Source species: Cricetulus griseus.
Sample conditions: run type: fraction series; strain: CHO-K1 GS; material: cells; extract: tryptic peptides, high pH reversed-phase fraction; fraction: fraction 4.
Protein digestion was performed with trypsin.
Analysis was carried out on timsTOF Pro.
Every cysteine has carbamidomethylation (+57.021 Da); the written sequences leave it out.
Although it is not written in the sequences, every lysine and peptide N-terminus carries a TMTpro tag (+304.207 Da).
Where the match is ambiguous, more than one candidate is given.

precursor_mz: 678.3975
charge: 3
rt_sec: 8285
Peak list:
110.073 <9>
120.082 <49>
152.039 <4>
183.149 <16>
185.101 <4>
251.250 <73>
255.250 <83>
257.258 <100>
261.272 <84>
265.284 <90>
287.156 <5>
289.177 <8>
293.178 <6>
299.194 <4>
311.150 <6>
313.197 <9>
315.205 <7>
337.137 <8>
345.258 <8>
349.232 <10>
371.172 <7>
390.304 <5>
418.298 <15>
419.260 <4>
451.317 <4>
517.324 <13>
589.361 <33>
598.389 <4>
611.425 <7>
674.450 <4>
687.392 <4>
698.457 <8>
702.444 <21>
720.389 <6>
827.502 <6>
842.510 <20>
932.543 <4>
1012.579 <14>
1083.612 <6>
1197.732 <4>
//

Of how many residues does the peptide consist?
Peptide length = 16 residues.

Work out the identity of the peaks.
611.43 [y5] | 698.46 [y6] | 827.50 [y7] | 1012.58 [y9] | 1083.61 [y10] | 419.26 [b1] | 589.36 [b3] | 702.44 [b4] | 932.54 [b6-H2O] | 674.45 [a4] | 120.08 [F immonium]

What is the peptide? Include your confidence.
NVAIFTAGQESPIILR
Estimated confidence: 0.99
Also possible: n/a